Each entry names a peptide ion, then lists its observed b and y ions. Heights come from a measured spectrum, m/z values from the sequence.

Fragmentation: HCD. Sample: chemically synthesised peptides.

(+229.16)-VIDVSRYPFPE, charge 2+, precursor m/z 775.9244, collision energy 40
148.060 -- 10 y(1),
245.113 -- 1000 y(2),
329.239 -- 450 b(1),
392.182 -- 60 y(3),
442.323 -- 140 b(2),
450.279 -- 280 b(6)(2+),
489.234 -- 80 y(4),
531.811 -- 40 b(7)(2+),
557.350 -- 530 b(3),
580.337 -- 50 b(8)(2+),
652.298 -- 50 y(5),
653.871 -- 50 b(9)(2+),
656.418 -- 190 b(4),
702.398 -- 10 b(10)(2+),
743.450 -- 80 b(5),
808.399 -- 20 y(6),
895.431 -- 50 y(7),
899.551 -- 20 b(6),
994.499 -- 320 y(8),
1109.526 -- 80 y(9),
1222.610 -- 120 y(10)

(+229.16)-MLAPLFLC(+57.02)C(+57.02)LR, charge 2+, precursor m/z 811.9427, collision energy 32
175.119 -- 250 y(1),
288.203 -- 40 y(2),
361.211 -- 810 b(1),
448.234 -- 50 y(3),
474.295 -- 760 b(2),
539.780 -- 20 y(8)(2+),
545.332 -- 1000 b(3),
608.264 -- 50 y(4),
721.348 -- 50 y(5),
755.469 -- 160 b(5),
868.417 -- 60 y(6),
902.537 -- 150 b(6),
981.501 -- 20 y(7),
1015.621 -- 80 b(7),
1078.554 -- 470 y(8),
1149.591 -- 200 y(9),
1262.675 -- 170 y(10),
1335.682 -- 10 b(9)

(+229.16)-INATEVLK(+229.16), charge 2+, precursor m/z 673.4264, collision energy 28
343.254 -- 920 b(1),
376.276 -- 930 y(1),
457.297 -- 540 b(2),
489.360 -- 680 y(2),
528.334 -- 400 b(3),
588.428 -- 510 y(3),
629.382 -- 310 b(4),
717.471 -- 340 y(4),
758.425 -- 920 b(5),
818.518 -- 490 y(5),
857.493 -- 740 b(6),
889.556 -- 340 y(6),
970.577 -- 490 b(7),
1003.599 -- 1000 y(7)

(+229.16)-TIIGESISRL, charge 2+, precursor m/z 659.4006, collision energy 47
132.102 -- 90 y(1),
288.203 -- 70 y(2),
331.218 -- 1000 b(1),
375.235 -- 160 y(3),
444.302 -- 760 b(2),
488.319 -- 70 y(4),
557.386 -- 410 b(3),
575.351 -- 240 y(5),
593.853 -- 70 b(9)(2+),
614.407 -- 400 b(4),
743.450 -- 490 b(5),
761.415 -- 280 y(7),
830.482 -- 330 b(6),
874.499 -- 240 y(8),
943.566 -- 40 b(7),
987.583 -- 70 y(9),
1030.598 -- 70 b(8)

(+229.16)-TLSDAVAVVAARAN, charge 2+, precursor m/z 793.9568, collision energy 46
133.061 -- 60 y(1),
204.098 -- 80 y(2),
331.218 -- 690 b(1),
360.199 -- 50 y(3),
431.236 -- 40 y(4),
444.302 -- 180 b(2),
502.273 -- 60 y(5),
531.334 -- 120 b(3),
601.342 -- 40 y(6),
646.361 -- 960 b(4),
692.411 -- 40 b(12)(2+),
700.410 -- 40 y(7),
717.398 -- 1000 b(5),
771.447 -- 60 y(8),
816.466 -- 500 b(6),
870.516 -- 30 y(9),
887.504 -- 590 b(7),
941.553 -- 170 y(10),
986.572 -- 130 b(8),
1056.580 -- 20 y(11),
1085.640 -- 30 b(9),
1143.612 -- 50 y(12),
1256.696 -- 30 y(13)

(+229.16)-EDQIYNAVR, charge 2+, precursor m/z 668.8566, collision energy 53
175.119 -- 640 y(1),
274.187 -- 70 y(2),
345.224 -- 60 y(3),
359.213 -- 240 b(1),
459.267 -- 20 y(4),
474.240 -- 1000 b(2),
602.298 -- 680 b(3),
622.331 -- 20 y(5),
715.382 -- 130 b(4),
863.473 -- 10 y(7),
878.446 -- 20 b(5)

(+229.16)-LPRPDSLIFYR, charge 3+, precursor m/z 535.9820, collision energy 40
175.119 -- 860 y(1),
298.708 -- 340 b(3)(2+),
338.182 -- 150 y(2),
343.254 -- 920 b(1),
347.234 -- 30 b(4)(2+),
404.748 -- 1000 b(5)(2+),
448.264 -- 340 b(6)(2+),
485.251 -- 380 y(3),
504.806 -- 490 b(7)(2+),
561.348 -- 550 b(8)(2+),
583.819 -- 10 y(9)(2+),
596.408 -- 10 b(3),
598.335 -- 410 y(4),
632.346 -- 300 y(10)(2+),
634.882 -- 210 b(9)(2+),
711.419 -- 190 y(5),
716.414 -- 90 b(10)(2+),
798.451 -- 860 y(6),
808.488 -- 50 b(5),
913.478 -- 200 y(7),
1008.604 -- 120 b(7),
1010.531 -- 610 y(8),
1121.688 -- 80 b(8),
1268.756 -- 20 b(9)